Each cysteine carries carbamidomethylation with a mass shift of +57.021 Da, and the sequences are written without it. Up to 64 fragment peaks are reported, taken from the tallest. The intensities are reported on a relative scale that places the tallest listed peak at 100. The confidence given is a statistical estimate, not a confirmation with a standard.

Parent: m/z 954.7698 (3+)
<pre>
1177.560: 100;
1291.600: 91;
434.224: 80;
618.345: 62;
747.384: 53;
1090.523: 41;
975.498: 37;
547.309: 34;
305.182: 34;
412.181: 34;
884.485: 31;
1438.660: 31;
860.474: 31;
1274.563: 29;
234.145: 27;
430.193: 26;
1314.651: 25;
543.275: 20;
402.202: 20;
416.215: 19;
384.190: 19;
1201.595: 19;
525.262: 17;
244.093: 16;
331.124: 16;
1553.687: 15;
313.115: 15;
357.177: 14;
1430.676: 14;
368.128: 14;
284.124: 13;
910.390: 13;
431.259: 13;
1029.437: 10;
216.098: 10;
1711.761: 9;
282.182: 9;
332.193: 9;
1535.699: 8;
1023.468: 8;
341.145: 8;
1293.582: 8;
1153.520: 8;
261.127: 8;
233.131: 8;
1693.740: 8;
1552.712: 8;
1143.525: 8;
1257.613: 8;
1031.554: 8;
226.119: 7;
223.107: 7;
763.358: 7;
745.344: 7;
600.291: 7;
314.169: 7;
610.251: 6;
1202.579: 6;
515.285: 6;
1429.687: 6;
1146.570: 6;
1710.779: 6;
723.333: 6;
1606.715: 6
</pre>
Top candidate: AGDSVLGYM[Oxidation]LEGTNFNSDDLEAIEASK - 0.99
Mods: oxidation on M9 | Chemical formula: C121H188N30O48S | Monoisotopic mass: 2861.2913 Da | Mass error: -1.3 ppm | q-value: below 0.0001
Ions assigned:
1177.560 → y11+
1291.600 → y12+
434.224 → y4+
618.345 → y6+
747.384 → y7+
1090.523 → y10+
975.498 → y9+
547.309 → y5+
305.182 → y3+
412.181 → b5-H2O+
1438.660 → y13+
860.474 → y8+
1274.563 → y12-NH3+
234.145 → y2+
430.193 → b5+
543.275 → b6+
416.215 → y4-H2O+
525.262 → b6-H2O+
244.093 → b3+
331.124 → b4+
1553.687 → b15-H2O+
313.115 → b4-H2O+
368.128 → int. GYM[Oxidation]
910.390 → b9+
216.098 → a3+
1535.699 → y14-NH3+
1023.468 → b10+
261.127 → int. M[Oxidation]L
233.131 → int. M[Oxidation]L-CO
1693.740 → y16-NH3+
1552.712 → y14+
763.358 → b8+
745.344 → b8-H2O+
600.291 → b7+
314.169 → int. LEA
515.285 → a6+
1710.779 → y16+

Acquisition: Species: Sordaria macrospora. The sample: strain: R19027 (wild type); genotype: wild type; genome: PRJNA391581; material: mycelium; time: 7 days; medium: BMM liquid medium; method: trypsin digestion, pH 8. The proteins underwent trypsin digestion.